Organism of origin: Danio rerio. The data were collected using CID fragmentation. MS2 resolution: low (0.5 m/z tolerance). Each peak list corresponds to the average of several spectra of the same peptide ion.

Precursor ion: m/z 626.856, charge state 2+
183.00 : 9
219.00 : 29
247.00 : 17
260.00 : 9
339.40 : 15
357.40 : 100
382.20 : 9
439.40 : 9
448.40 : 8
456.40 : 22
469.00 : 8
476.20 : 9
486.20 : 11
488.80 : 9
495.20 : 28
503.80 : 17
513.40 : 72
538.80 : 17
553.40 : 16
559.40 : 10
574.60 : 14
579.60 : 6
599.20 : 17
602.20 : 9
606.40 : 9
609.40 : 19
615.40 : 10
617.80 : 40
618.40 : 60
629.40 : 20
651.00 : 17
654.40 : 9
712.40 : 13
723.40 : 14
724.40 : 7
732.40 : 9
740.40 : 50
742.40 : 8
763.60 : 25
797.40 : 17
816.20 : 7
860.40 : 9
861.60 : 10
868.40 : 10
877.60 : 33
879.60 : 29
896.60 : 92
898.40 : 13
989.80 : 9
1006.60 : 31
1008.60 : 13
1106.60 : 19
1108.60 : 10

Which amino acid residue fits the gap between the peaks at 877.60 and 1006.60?
Difference 129.00, in line with glutamate (E) (residue mass 129.04).

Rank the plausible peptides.
FVENHIGVPIK
P(correct): 99%
Could also be: none in contention

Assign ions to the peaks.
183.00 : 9 ?
219.00 : 29 ?
247.00 : 17 ?
260.00 : 9 ?
339.40 : 15 ?
357.40 : 100 y3
382.20 : 9 ?
439.40 : 9 y8^2 or y4-NH3
448.40 : 8 ?
456.40 : 22 y4
469.00 : 8 ?
476.20 : 9 ?
486.20 : 11 ?
488.80 : 9 ?
495.20 : 28 ?
503.80 : 17 y9^2
513.40 : 72 y5
538.80 : 17 ?
553.40 : 16 y10^2
559.40 : 10 ?
574.60 : 14 ?
579.60 : 6 ?
599.20 : 17 ?
602.20 : 9 ?
606.40 : 9 ?
609.40 : 19 b5-H2O or y6-NH3
615.40 : 10 ?
617.80 : 40 p-H2O^2
618.40 : 60 ?
629.40 : 20 ?
651.00 : 17 ?
654.40 : 9 ?
712.40 : 13 a6
723.40 : 14 b6-NH3
724.40 : 7 b6-NH3 iso1
732.40 : 9 ?
740.40 : 50 b6
742.40 : 8 ?
763.60 : 25 y7
797.40 : 17 b7
816.20 : 7 ?
860.40 : 9 ?
861.60 : 10 ?
868.40 : 10 ?
877.60 : 33 y8
879.60 : 29 ?
896.60 : 92 b8
898.40 : 13 ?
989.80 : 9 ?
1006.60 : 31 y9
1008.60 : 13 ?
1106.60 : 19 b10
1108.60 : 10 ?

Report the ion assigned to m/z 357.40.
The ion at m/z 357.40 is y3, corresponding to the last 3 residues (PIK), charge 1+.

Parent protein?
Adenylosuccinate synthetase isozyme 1 (adss1, Q6NSN5), residues 431 to 441.

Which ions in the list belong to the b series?
b6, b7, b8 and b10.